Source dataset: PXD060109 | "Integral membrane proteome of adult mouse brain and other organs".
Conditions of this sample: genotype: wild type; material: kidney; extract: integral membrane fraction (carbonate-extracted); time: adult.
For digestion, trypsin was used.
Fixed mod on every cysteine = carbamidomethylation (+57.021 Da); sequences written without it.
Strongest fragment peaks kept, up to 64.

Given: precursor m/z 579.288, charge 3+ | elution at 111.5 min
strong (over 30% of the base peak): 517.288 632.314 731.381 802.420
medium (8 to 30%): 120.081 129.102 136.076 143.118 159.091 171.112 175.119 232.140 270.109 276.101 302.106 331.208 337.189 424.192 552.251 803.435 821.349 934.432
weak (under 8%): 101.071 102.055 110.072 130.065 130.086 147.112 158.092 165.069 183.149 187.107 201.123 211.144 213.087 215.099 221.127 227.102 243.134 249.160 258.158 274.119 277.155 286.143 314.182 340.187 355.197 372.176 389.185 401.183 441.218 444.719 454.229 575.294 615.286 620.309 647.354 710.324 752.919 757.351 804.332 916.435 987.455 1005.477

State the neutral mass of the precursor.
From (m/z − 1.00728) × 3 we get 1734.842 Da.

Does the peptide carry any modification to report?
Yes, the peptide is modified: oxidation on M3.

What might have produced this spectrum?
1. YLM(ox)QPDGLAVDWVGR - 99%

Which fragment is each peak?
632.314 y5, 517.288 y4, 731.381 y6, 802.420 y7, 821.349 b7, 159.091 immonium W, 331.208 y3, 136.076 immonium Y, 143.118 int. GL-CO, 175.119 y1, 232.140 y2, 276.101 int. M(ox)Q, 552.251 b4, 270.109 int. PDG, 171.112 int. GL, 934.432 b8, 424.192 b3, 1005.477 b9, 249.160 a2, 757.351 b7-CH4SO, 314.182 y3-NH3, 158.092 y1-NH3, 389.185 int. LM(ox)Q, 213.087 int. PD, 401.183 int. VDW, 615.286 y5-NH3, 277.155 b2, 454.229 int. PDGLA, 987.455 b9-H2O, 101.071 immonium Q

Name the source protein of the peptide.
Low-density lipoprotein receptor-related protein 2 (Lrp2, A2ARV4), residues 4142 to 4156.